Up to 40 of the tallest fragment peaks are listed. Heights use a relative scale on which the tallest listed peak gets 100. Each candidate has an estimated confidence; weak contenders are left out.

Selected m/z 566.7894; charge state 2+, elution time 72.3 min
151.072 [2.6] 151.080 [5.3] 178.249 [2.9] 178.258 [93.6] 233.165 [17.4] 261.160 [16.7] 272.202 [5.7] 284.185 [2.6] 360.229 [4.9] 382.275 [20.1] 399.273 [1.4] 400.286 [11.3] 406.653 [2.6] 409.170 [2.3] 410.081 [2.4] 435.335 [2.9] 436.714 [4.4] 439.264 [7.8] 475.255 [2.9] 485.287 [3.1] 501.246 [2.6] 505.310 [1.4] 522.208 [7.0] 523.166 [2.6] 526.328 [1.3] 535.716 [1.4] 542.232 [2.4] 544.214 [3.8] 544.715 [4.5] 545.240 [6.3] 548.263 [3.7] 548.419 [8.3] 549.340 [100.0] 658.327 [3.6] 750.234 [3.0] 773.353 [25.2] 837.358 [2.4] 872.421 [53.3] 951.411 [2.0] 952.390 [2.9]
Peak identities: 233.165 a2; 261.160 b2; 360.229 b3; 436.714 y7 2+; 475.255 b4; 501.246 b8 2+; 545.240 y4; 658.327 y5; 773.353 y6; 872.421 y7
Possible peptides:
1. FLVDIM[+15.9949]EHL (confidence 0.99)
Mass error: +0.7 ppm; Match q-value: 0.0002; Protein: EPM2A-interacting protein 1 (EPM2AIP1, Q7L775); Residues: 383-391; Species: Homo sapiens; Residues whose order the peaks leave open: F1-L2, M6-H8

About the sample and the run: The sample analysed here came from Homo sapiens. Immunopeptidomics atlas of medulloblastoma: HLA class I and class II peptides were immunoprecipitated from tumors of patients and sequenced by LC-MS/MS to find tumor-associated antigens, compared against a benign immunopeptidome database and integrated with transcriptomic and epigenetic data. Each tumor gives HLA class I and, for some, class II eluates, often with repeated injections. The sample: material: brain tumor tissue; clinical group: medulloblastoma; extract: HLA class I immunoprecipitation (W6/32). Prep note: protease digestion skipped. MS instrument: Orbitrap Fusion Lumos | fragmentation: CID.